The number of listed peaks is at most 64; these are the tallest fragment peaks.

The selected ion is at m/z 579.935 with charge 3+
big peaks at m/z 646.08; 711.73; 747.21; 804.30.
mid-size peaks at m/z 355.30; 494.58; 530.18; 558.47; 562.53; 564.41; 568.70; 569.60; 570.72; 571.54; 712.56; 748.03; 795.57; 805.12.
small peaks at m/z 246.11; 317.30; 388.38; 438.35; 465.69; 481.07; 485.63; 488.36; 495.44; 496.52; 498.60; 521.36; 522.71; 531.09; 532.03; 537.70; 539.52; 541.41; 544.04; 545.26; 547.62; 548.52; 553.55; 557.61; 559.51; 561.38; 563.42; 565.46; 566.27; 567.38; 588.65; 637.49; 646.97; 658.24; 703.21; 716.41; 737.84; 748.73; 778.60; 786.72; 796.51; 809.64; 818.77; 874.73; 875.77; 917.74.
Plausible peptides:
* MNAMNNASENASDLKK: 99%
Modifications: none
Molecular formula: C68H116N22O27S2
Calculated monoisotopic mass: 1736.7822 Da
Explained intensity: 50%
Backbone bonds with an ion: 4 of 15
Observed mass: 1736.783 Da
Annotation: 747.21: y14(2+) or b7, 804.30: y15(2+), 711.73: y13(2+), 646.08: y12(2+), 246.11: b2, 658.24: b6-H2O

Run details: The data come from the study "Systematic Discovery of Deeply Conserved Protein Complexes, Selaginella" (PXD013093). The sample under study is from Selaginella moellendorffii. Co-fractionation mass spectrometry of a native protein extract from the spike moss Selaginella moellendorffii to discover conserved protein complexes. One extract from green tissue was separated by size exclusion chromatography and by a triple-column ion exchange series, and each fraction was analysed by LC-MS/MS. Sample conditions: run type: fraction series; material: green tissue; extract: native protein extract, size exclusion chromatography; fraction: SEC fraction 06. For digestion, trypsin was used. Analysis was carried out on Orbitrap Fusion Lumos. Fragments were measured at unit resolution, so match them within 0.5 m/z.